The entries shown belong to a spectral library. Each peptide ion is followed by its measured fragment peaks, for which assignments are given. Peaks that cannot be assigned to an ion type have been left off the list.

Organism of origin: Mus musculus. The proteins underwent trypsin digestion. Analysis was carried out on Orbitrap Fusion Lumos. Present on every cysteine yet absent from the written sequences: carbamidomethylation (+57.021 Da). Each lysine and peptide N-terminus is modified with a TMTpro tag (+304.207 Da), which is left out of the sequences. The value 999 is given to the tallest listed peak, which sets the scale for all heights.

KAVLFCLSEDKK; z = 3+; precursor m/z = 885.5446
305.216 977 cleaved tag
404.782 277 b2++
442.319 343 y2++
451.323 999 y1+
454.318 530 b3++
510.861 352 b4++
584.394 254 b5++
607.875 201 y5++
664.410 435 b6++
709.526 171 a1+
720.954 200 b7++
737.519 992 b1+
808.558 716 b2+
883.629 622 y2+
907.627 881 b3+
998.654 166 y3+
1020.716 643 b4+
1214.721 320 y5+
1327.820 375 b6+
1440.897 175 b7+
1634.934 215 y8+
1772.016 205 b10+
Estimated confidence: 0.99

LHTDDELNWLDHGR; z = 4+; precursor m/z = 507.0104
102.055 46 imm E
110.072 906 imm H
159.092 999 imm W
175.120 217 y1+
185.104 92 y3++
195.089 45 HG internal
217.083 68 TD internal
225.100 59 DH-CO internal
231.063 50 DD internal
232.141 171 y2+
242.618 33 y4++
245.078 49 DE internal
253.095 127 DH internal
278.184 192 b2++
305.216 110 cleaved tag
319.704 30 b3-H2O++
328.708 108 b3++
332.110 77 TDD internal
352.173 99 y3-NH3+
360.107 50 DDE internal
369.201 837 y3+
377.218 44 b4-H2O++
383.685 73 y6-NH3++
386.221 151 b4++
390.306 163 a1+
418.301 615 b1+
434.729 181 b5-H2O++
443.736 615 b5++
461.153 33 TDDE internal
466.220 31 y4-H2O+
467.204 57 y4-NH3+
469.171 38 HTDD internal
484.229 386 y4+
499.251 205 b6-H2O++
527.365 50 a2+
555.359 155 b2+
564.801 116 b7++
597.314 237 y5+
621.823 57 b8++
783.401 73 y6+
886.466 60 b5+
897.435 55 y7+
1015.507 47 b6+
Estimated confidence: 0.99

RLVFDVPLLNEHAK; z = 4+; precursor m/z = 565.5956
102.056 142 imm E
110.072 999 imm H
120.081 363 imm F
183.150 112 PL-CO internal
211.146 78 PL internal
228.136 39 LN internal
305.217 182 cleaved tag
330.213 99 y3++
451.323 865 y1+
468.287 666 b5++
508.816 41 b6-H2O++
517.823 302 b6++
522.359 410 y2+
557.376 65 b2-NH3+
613.366 60 y8++
622.891 358 b8++
656.447 52 b3-NH3+
659.419 125 y3+
679.435 125 b9++
736.453 88 b10++
800.977 58 b11++
918.531 50 b5-NH3+
935.566 174 b5+
1034.636 104 b6+
1244.764 59 b8+
Estimated confidence: 0.99